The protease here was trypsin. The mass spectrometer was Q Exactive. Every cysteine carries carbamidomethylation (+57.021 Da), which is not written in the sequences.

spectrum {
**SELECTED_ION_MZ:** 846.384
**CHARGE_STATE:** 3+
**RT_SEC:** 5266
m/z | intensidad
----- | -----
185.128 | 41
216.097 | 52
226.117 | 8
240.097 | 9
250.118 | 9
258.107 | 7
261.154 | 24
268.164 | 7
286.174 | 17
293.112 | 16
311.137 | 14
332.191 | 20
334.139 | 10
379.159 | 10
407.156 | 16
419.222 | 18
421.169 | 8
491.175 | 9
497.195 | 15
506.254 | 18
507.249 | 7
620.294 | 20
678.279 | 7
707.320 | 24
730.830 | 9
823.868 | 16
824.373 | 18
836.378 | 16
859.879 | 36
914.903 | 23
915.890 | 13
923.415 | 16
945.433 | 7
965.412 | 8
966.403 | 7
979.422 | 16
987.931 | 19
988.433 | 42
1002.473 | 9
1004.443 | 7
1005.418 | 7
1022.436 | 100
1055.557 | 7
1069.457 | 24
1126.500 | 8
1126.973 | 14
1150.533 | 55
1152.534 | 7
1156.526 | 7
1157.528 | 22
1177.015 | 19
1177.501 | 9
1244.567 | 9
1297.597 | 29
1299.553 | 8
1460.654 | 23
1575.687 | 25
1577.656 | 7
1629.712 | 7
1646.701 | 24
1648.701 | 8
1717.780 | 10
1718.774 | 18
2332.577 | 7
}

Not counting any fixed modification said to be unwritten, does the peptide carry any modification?
Negative.

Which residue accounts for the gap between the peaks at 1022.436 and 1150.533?
The difference is 128.097, which corresponds to lysine (K), residue mass 128.095.

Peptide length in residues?
Number of residues: 23.

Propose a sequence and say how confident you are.
#1 AITNYEQAADYFKGEESNSSANK - confident, 99%

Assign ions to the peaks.
261.15 = y2; 332.19 = y3; 419.22 = y4; 506.25 = y5; 620.29 = y6; 707.32 = y7; 836.38 = y8; 965.41 = y9; 1022.44 = y10; 1150.53 = y11; 1297.60 = y12; 1460.65 = y13; 730.83 = y13²⁺; 1575.69 = y14; 1646.70 = y15; 823.87 = y15²⁺; 1717.78 = y16; 923.42 = y17²⁺; 987.93 = y18²⁺; 1069.46 = y19²⁺; 1126.50 = y20²⁺; 1177.02 = y21²⁺; 185.13 = b2; 286.17 = b3; 1005.42 = y10-NH3; 1629.71 = y15-NH3; 914.90 = y17-NH3²⁺; 979.42 = y18-NH3²⁺; 268.16 = b3-H2O; 945.43 = b9-NH3; 216.10 = int(TN); 240.10 = int(EQ-H2O); 258.11 = int(EQ); 293.11 = int(YE); 311.14 = int(YF); 379.16 = int(TNY); 407.16 = int(NYE); 421.17 = int(YEQ); 824.37 = y15²⁺ 13C; 988.43 = y18²⁺ 13C; 1718.77 = y16 13C

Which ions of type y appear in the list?
y2, y3, y4, y5, y6, y7, y8, y9, y10, y11, y12, y13, y14, y15, y16, y17, y18, y19, y20 and y21.